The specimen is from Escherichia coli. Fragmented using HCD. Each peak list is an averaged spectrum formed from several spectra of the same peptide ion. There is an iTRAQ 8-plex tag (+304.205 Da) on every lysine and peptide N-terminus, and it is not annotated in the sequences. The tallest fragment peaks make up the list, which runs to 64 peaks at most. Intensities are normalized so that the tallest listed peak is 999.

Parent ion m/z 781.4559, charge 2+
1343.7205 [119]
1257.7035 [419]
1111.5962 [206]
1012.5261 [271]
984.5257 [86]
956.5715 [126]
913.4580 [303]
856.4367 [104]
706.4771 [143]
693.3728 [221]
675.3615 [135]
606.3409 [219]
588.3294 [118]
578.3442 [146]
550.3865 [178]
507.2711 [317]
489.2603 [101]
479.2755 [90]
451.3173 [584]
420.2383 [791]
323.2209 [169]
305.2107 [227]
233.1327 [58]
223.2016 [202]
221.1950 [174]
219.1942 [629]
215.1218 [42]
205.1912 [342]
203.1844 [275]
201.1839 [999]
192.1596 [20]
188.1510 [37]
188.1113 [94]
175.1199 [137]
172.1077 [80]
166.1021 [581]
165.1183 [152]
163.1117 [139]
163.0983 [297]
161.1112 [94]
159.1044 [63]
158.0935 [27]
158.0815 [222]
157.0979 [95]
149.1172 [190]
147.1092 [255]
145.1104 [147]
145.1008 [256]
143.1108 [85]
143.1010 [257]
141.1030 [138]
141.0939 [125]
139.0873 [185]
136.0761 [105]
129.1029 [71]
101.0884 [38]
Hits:
  DSVSYGVVK: 99%
PTMs: only the fixed ones
Formula: C56[13C]14H116N16[15N]2O21
Monoisotopic mass: 1560.8973 Da
Intensity explained: 38%
Backbone bonds with an ion: 8 of 8
Source protein: Fructose-bisphosphate aldolase class 2 (fbaA, P0AB71)
Protein positions: 277-285
Order not fixed by the main ion series: none
Peak annotations: imm Y = 136.08 | whole tag = 305.21 | b1 = 420.24 | y1 = 451.32 | a2 = 479.28 | b2-H2O = 489.26 | b2 = 507.27 | y2 = 550.39 | a3 = 578.34 | b3-H2O = 588.33 | b3 = 606.34 | b4-H2O = 675.36 | b4 = 693.37 | y4 = 706.48 | b5 = 856.44 | b6 = 913.46 | y6 = 956.57 | a7 = 984.53 | b7 = 1012.53 | b8 = 1111.60